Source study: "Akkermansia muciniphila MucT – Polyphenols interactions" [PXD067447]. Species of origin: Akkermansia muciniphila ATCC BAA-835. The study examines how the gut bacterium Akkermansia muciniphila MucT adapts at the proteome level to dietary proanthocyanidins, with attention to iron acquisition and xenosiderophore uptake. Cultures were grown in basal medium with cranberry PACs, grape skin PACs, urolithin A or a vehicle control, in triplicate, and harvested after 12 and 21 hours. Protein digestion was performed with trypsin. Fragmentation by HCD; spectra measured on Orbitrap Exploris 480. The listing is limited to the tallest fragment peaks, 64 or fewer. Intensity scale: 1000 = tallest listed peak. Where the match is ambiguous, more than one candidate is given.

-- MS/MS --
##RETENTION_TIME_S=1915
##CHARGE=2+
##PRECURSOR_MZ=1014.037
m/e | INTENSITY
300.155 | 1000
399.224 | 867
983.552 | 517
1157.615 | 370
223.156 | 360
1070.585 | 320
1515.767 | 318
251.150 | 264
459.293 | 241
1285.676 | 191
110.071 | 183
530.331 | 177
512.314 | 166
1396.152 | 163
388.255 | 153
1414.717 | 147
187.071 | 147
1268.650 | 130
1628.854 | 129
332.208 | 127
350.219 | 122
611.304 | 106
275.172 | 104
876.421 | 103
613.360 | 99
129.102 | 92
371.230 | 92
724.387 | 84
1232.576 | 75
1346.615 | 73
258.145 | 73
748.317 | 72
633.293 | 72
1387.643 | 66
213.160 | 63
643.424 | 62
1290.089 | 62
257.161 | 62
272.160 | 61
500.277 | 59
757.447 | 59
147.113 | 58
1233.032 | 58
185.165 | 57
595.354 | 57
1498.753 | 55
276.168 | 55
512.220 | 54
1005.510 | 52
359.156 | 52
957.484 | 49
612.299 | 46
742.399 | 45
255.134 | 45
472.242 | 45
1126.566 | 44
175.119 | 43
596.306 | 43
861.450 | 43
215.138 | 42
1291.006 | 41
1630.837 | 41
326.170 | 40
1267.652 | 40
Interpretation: DALVITEQSSPENLAALQK
Reliability: 0.99
Formula: C87H147N23O32
Calculated mass: 2026.0582 Da
Protein: Ribosomal L11 methyltransferase (Amuc_1619, B2ULZ5)
Protein positions: 85-103
Order not shown by the fragments: D1-A2, P11-L14
Ion assignments:
ion	m/z
b(3)	300.155
b(4)	399.224
y(9)	983.552
y(11)	1157.615
y(10)	1070.585
y(14)	1515.767
y(4)	459.293
y(12)	1285.676
y(5)	530.331
y(3)	388.255
y(13)	1414.717
b(2)	187.071
y(12)-17	1268.650
y(15)	1628.854
y(2)	275.172
b(6)	613.360
y(1)-18	129.102
y(3)-17	371.230
b(7)-18	724.387
y(2)-17	258.145
LV internal	213.160
y(2)-18	257.161
a(3)	272.160
y(1)	147.113
LV-28 internal	185.165
TEQ internal	359.156
b(9)	957.484
b(7)	742.399
ITEQ internal	472.242
PENLAA internal	596.306
IT internal	215.138